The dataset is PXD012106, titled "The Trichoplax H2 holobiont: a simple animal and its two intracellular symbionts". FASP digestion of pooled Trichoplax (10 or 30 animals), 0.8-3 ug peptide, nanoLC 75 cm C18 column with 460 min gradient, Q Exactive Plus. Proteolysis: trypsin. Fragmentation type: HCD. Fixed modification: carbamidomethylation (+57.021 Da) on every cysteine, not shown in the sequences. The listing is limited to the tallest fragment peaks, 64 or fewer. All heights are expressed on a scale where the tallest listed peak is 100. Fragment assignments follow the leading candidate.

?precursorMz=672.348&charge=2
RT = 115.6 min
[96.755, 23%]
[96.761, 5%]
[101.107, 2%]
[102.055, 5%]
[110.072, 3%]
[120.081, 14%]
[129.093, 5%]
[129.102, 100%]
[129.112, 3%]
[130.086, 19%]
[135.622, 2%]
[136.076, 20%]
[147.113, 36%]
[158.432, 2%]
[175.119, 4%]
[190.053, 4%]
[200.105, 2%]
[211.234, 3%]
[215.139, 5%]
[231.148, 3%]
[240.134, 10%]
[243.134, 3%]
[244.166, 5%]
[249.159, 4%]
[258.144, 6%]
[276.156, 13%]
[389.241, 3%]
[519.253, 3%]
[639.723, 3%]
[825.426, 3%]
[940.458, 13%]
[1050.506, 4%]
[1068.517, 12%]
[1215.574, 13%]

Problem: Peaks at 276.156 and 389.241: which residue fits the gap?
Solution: The gap amounts to 113.085; the matching residue is leucine or isoleucine (L/I) at residue mass 113.084.

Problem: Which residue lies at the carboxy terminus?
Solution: K, that is, lysine.

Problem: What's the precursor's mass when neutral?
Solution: 1342.681 Da, from (m/z − 1.00728) × 2.

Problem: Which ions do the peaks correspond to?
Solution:
a1: 101.11
immonium E: 102.06
immonium F: 120.08
y1-H2O: 129.10
y1-NH3: 130.09
y1: 147.11
y2-H2O: 258.14
y2: 276.16
y3: 389.24
b4: 519.25
y7: 825.43
y8: 940.46
b9-H2O: 1050.51
b9: 1068.52
y10: 1215.57

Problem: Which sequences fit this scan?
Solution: KFQDTFTSIEK - 0.99

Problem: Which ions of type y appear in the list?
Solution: y1, y2, y3, y7, y8 and y10.

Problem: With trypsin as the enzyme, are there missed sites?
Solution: Missed cleavages: 1; C-terminal to K1.

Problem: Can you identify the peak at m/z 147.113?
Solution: The peak at m/z 147.113 is y1: the last residue (K), charge 1+.